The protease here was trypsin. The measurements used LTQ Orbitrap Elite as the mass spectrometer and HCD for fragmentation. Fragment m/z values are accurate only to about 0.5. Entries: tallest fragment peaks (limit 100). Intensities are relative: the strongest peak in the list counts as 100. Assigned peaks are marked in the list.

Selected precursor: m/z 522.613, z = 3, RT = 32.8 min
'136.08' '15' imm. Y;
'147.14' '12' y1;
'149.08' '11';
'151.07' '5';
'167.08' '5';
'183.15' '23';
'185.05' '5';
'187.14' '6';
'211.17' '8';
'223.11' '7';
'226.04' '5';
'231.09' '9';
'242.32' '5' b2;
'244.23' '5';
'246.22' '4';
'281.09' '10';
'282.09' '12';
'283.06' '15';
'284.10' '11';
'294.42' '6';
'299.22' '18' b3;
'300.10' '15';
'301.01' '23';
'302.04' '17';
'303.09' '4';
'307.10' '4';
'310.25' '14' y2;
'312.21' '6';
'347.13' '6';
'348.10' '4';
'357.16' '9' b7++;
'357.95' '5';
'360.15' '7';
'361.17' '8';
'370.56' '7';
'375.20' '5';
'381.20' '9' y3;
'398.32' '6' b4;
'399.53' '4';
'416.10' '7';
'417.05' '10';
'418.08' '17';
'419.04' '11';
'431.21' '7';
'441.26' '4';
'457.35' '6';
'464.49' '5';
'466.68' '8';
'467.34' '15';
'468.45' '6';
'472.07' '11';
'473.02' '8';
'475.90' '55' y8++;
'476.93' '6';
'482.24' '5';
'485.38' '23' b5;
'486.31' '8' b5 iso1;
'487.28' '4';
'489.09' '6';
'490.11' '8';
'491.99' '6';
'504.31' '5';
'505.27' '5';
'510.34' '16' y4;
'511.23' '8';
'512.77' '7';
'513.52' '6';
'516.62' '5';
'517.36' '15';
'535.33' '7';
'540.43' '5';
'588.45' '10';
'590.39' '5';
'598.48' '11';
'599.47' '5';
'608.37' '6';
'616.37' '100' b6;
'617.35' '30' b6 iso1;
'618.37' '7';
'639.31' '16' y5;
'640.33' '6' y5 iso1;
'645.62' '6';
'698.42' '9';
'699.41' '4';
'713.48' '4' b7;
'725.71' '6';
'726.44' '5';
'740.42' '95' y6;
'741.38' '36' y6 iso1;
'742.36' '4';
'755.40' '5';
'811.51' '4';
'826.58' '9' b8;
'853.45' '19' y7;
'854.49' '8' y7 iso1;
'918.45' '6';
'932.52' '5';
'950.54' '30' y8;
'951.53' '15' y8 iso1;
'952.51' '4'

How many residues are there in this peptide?
The peptide has 14 residues.

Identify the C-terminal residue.
K, lysine.

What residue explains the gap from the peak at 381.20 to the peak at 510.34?
The observed gap, 129.14, agrees with the residue mass of glutamate (E), 129.04.

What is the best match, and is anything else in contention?
- KLGVSMPITEEAYK: firm, 99%

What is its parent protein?
Glycerol-3-phosphate dehydrogenase [NAD(P)+] (gpsA, B8I440, Ruminiclostridium cellulolyticum), residues 294 to 307.

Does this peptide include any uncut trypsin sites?
1; cleavage was missed after K1.

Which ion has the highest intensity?
Ion: b6. m/z: 616.37. Corresponds to the first 6 residues (KLGVSM), charge 1+.